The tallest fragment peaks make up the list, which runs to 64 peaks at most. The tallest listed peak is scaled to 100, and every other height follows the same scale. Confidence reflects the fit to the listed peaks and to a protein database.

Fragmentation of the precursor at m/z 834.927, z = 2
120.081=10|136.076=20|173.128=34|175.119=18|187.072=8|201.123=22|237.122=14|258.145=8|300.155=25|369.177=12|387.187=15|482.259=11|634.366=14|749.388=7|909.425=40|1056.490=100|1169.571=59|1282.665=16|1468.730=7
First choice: SLGELLFC(+57.02)DQAFIR - 99%
PTMs: carbamidomethylation on C8
Formula: C75H117N19O22S
Matched intensity: 92%
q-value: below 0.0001
Taxon: Pseudomonas putida
Fragment matches:
ion	m/z
y8	1056.490
y9	1169.571
y7	909.425
a2	173.128
int LGE	300.155
b2	201.123
y1	175.119
y10	1282.665
b4	387.187
y5	634.366
b4-18	369.177
b5-18	482.259
immonium F	120.081
b3	258.145
int GE	187.072
y6	749.388
y12	1468.730

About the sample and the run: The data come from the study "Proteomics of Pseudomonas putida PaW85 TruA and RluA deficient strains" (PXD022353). The sample is from Pseudomonas putida KT2440. Sample details: strain: PaW85 (KT2440 isogenic); material: whole cells; genotype: truA deletion; medium: M9 glucose + casamino acids; time: mid-log phase. Proteolysis was carried out with trypsin. What were the spectra measured on? LTQ Orbitrap XL.